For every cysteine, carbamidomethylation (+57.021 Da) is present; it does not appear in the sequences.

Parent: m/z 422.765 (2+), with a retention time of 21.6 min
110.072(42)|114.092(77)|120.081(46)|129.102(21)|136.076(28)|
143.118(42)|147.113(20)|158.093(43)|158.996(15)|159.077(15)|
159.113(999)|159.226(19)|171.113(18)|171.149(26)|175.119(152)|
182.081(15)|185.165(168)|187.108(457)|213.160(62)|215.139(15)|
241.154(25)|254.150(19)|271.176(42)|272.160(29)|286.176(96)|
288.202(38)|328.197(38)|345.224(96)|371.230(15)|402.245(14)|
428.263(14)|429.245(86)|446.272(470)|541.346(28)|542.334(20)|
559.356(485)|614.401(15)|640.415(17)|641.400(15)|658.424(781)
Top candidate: SVVITGLR
Posterior probability: 0.99
Modifications: none
Formula: C37H69N11O11
Theoretical neutral mass: 843.5178 Da
Explained intensity: 92%
Cleavages seen: 6 of 7
Source protein: Polymeric immunoglobulin receptor (PIGR, P01833)
Location: 309-316
Cleavage: one end was not made by the enzyme
Interpreted peaks:
- GL-CO internal, 143.118
- y1-NH3, 158.093
- TG internal, 159.077
- a2, 159.113
- GL internal, 171.113
- y1, 175.119
- VI-CO internal, 185.165
- b2, 187.108
- VI internal, 213.160
- IT internal, 215.139
- ITG-H2O internal, 254.150
- y2-NH3, 271.176
- ITG internal, 272.160
- b3, 286.176
- y2, 288.202
- y3-NH3, 328.197
- y3, 345.224
- VITG internal, 371.230
- y4-H2O, 428.263
- y4-NH3, 429.245
- y4, 446.272
- y5-H2O, 541.346
- y5-NH3, 542.334
- y5, 559.356
- y6-H2O, 640.415
- y6-NH3, 641.400
- y6, 658.424

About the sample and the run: Sample: Homo sapiens. The sample: material: sputum. Proteins were cut into peptides with trypsin. Instrument of acquisition: Q Exactive HF.